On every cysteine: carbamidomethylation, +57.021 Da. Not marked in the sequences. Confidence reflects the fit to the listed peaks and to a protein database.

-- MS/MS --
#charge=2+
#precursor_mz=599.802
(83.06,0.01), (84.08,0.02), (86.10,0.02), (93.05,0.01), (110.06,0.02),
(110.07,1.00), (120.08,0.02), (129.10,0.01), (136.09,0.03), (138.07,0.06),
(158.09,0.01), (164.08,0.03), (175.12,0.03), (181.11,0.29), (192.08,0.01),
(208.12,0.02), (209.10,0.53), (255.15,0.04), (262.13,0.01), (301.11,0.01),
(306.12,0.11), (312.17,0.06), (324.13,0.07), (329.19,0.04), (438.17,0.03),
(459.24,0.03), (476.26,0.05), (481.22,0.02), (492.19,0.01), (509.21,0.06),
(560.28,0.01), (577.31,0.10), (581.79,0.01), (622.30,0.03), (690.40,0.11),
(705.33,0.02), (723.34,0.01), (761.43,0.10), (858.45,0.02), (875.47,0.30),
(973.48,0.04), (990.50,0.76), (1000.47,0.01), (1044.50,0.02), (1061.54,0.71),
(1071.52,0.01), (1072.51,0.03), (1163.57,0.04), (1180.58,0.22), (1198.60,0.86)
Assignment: HADNALTFGPR [0.99]
PTMs: none | Molecular formula: C52H79N17O16 | Cleavages seen: 9 of 10 | Protein: Large ribosomal subunit protein uL6 (rplF, A0ABD0BZV8) | Position in protein: 45-55 | Neutral mass: 1197.589 Da | Order not fixed by the main ion series: G9-P10
Labelled peaks:
175.12: y1
329.19: y3
476.26: y4
577.31: y5
690.40: y6
761.43: y7
875.47: y8
990.50: y9
1061.54: y10
209.10: b2
324.13: b3
438.17: b4
509.21: b5
622.30: b6
723.34: b7
158.09: y1-NH3
255.15: y2-NH3
312.17: y3-NH3
459.24: y4-NH3
560.28: y5-NH3
858.45: y8-NH3
973.48: y9-NH3
1044.50: y10-NH3
306.12: b3-H2O
492.19: b5-NH3
705.33: b7-H2O
181.11: a2
481.22: a5
1198.60: p
301.11: internal-ADN
86.10: imm(L/I)
110.07: imm(H)
120.08: imm(F)

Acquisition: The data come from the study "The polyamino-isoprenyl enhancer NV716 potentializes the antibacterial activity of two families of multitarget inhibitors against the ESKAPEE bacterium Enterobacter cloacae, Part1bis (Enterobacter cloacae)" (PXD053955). Taxonomy: Enterobacter cloacae. Sample conditions: strain: ATCC 23355; material: cell lysate; extract: streptavidin enrichment of click-labelled proteins. The protease here was trypsin. The instrument was Q Exactive Plus. The peak lists were processed by MaxQuant, which moves fragments of known charge to their 1+ m/z.